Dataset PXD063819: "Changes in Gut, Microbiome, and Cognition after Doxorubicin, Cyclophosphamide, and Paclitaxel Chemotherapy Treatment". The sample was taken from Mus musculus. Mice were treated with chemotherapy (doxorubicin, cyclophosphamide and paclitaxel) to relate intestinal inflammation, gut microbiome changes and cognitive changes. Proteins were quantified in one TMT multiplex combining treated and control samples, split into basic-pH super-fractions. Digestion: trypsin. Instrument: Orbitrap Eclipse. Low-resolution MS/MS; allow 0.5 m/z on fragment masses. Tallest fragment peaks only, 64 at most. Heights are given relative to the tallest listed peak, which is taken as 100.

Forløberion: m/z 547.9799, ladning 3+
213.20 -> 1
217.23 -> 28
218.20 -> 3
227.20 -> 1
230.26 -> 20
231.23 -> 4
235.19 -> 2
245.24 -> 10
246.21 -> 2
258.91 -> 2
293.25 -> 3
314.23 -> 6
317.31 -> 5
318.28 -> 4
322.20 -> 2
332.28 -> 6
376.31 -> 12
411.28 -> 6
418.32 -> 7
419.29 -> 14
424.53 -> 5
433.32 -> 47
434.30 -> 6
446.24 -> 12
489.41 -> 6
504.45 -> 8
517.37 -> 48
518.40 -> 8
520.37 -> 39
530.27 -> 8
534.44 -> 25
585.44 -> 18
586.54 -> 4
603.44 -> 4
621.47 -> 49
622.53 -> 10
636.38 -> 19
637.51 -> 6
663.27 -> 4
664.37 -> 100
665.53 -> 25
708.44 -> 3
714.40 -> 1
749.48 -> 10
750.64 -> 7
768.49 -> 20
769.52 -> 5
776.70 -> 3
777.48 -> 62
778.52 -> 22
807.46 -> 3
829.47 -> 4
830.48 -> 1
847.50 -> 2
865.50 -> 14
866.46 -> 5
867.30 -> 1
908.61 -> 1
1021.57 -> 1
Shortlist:
- [TMT6plex]-SEAFLPFSTGK[TMT6plex]: 0.99
Elemental formula: C71[13C]8H122N14[15N]2O21
Calculated monoisotopic mass: 1640.9180 Da
Cleavages seen: 10 of 10
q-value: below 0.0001
Precursor neutral mass: 1640.918 Da
Stretches of unproven order: none
What each peak is: 376.31 y1 +K[TMT6plex] | 433.32 y2 +G | 217.23 y2²⁺ | 534.44 y3 +T | 621.47 y4 +S | 768.49 y5 +F | 865.50 y6 +P | 317.31 b1 +[TMT6plex]-S | 446.24 b2 +E | 517.37 b3 +A | 664.37 b4 +F | 777.48 b5 +L | 1021.57 b7 +PF | 603.44 y4-H2O | 847.50 y6-H2O | 418.32 a2 | 489.41 a3 | 636.38 a4 | 749.48 a5 | 434.30 y2 iso1 | 518.40 b3 iso1 | 622.53 y4 iso1 | 665.53 b4 iso1 | 769.52 y5 iso1 | 778.52 b5 iso1 | 866.46 y6 iso1